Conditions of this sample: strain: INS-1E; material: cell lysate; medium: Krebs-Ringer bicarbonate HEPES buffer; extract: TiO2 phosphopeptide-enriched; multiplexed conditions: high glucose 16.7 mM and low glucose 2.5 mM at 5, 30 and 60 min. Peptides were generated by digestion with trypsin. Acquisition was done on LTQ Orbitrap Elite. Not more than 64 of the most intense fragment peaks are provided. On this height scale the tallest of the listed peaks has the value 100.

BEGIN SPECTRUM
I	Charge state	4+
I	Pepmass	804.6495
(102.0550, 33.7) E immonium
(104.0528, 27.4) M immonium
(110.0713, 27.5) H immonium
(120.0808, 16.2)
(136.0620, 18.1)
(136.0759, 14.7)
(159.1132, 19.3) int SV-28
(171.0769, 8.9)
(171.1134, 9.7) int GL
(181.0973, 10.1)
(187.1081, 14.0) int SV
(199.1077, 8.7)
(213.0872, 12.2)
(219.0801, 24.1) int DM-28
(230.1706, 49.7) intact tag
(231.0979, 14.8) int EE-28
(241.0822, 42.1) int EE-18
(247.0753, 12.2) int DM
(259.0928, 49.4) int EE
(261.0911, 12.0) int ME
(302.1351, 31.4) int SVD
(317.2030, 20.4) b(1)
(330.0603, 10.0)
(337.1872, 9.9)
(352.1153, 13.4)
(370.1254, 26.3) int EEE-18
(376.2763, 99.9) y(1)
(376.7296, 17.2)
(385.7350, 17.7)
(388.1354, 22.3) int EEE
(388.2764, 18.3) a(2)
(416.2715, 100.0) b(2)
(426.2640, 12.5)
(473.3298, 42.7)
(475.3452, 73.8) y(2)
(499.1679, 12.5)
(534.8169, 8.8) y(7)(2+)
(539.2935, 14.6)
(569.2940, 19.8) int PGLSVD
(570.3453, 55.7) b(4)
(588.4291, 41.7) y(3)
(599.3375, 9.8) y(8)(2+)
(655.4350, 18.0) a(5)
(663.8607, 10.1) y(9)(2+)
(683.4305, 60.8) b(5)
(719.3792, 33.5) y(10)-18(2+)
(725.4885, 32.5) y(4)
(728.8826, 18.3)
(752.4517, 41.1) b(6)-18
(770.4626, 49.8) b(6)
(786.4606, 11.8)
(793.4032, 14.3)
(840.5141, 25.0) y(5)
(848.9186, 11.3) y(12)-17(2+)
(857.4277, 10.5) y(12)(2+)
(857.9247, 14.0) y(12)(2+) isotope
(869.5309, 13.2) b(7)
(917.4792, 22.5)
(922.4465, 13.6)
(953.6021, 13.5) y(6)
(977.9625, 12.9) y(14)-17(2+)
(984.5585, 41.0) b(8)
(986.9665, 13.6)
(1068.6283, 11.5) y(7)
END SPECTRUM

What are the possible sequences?
  [TMT6plex]-SVPGLSVDMEEEEEEEEDIDHLVK[TMT6plex], 99%

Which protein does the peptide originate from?
Synaptotagmin-like protein 4 (Sytl4, A0A8I5ZMC6), residues 296 to 319.

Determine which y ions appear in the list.
y1, y2, y3, y4, y5, y6, y7, y8, y9 and y12.

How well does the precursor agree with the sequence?
m/z calculated: 804.6443. Resulting error: +6.5 ppm.

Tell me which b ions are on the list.
b1, b2, b4, b5, b6, b7 and b8.